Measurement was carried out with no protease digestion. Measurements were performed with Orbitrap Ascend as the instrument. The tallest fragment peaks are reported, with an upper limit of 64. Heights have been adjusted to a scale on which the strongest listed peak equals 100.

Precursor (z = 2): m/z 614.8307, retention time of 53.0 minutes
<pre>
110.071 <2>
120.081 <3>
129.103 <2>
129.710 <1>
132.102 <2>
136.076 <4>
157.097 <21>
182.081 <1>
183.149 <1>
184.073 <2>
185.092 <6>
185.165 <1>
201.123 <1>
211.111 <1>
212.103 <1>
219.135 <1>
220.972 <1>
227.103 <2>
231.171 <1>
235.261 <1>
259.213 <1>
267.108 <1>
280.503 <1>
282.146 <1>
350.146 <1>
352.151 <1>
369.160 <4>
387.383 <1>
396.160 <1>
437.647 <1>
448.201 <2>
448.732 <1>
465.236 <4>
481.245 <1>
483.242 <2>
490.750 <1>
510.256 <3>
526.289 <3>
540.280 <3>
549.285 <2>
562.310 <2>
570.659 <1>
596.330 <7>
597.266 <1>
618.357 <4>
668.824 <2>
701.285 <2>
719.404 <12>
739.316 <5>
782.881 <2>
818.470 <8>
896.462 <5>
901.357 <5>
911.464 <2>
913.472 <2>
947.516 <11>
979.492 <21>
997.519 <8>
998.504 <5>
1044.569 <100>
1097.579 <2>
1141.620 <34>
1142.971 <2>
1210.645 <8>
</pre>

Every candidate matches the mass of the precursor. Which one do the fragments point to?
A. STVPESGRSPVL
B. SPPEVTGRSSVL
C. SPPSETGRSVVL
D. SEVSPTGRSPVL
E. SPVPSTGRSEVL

It's B: SPPEVTGRSSVL. The matched b and y ions number 6 for A, 13 for B, 10 for C, 6 for D and 8 for E.

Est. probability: 99%
Assigned peaks:
  132.102 y1
  231.171 y2
  618.357 y6
  719.404 y7
  818.470 y8
  947.516 y9
  1044.569 y10
  1141.620 y11
  185.092 b2
  282.146 b3
  510.256 b5
  911.464 b9
  549.285 b11^2
  562.310 y11-18^2
  540.280 b11-18^2
  157.097 a2
  201.123 internal VT
  227.103 internal PE